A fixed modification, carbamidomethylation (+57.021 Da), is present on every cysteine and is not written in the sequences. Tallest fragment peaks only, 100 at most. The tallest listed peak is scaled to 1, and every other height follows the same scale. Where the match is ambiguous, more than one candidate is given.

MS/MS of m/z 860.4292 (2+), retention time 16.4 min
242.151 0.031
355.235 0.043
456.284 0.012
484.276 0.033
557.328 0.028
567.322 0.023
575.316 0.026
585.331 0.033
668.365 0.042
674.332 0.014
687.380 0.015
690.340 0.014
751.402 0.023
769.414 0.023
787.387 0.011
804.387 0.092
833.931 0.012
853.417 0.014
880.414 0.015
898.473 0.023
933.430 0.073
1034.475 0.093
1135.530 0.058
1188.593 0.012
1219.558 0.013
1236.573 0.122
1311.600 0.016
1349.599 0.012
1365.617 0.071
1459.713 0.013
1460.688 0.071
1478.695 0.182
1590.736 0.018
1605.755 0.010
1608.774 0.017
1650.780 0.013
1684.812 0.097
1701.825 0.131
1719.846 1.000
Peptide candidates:
1. LQIETTTENDSNINK - confident, 99%
Molecular formula: C70H118N20O30
Cleavages seen: 10 of 14
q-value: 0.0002
Specificity: one end was not made by the enzyme
Order taken from the database: L1-Q2, S11-I13, N14-K15
Fragment ions: 575.316 (y5), 690.340 (y6 +D), 804.387 (y7 +N), 933.430 (y8 +E), 1034.475 (y9 +T), 1135.530 (y10 +T), 1236.573 (y11 +T), 1365.617 (y12 +E), 1478.695 (y13 +I), 242.151 (b2 +LQ), 355.235 (b3 +I), 484.276 (b4 +E), 585.331 (b5 +T), 1459.713 (b13), 1219.558 (y11-17), 1460.688 (y13-18), 567.322 (b5-18), 668.365 (b6-18), 769.414 (b7-18), 456.284 (a4), 557.328 (a5), 1719.846 (p)

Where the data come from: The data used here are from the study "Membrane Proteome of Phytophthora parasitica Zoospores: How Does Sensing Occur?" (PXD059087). organism=Phytophthora nicotianae. The sample: material: zoospore flagella membrane fraction; time: zoospore stage; medium: V8 liquid medium, then 2% water agar for 7 days, zoospores released in water; extract: membrane-enriched (Mem-PER), SDS-PAGE gel band in-gel tryptic digest. Peptides were generated by digestion with trypsin. Instrument used: timsTOF Pro.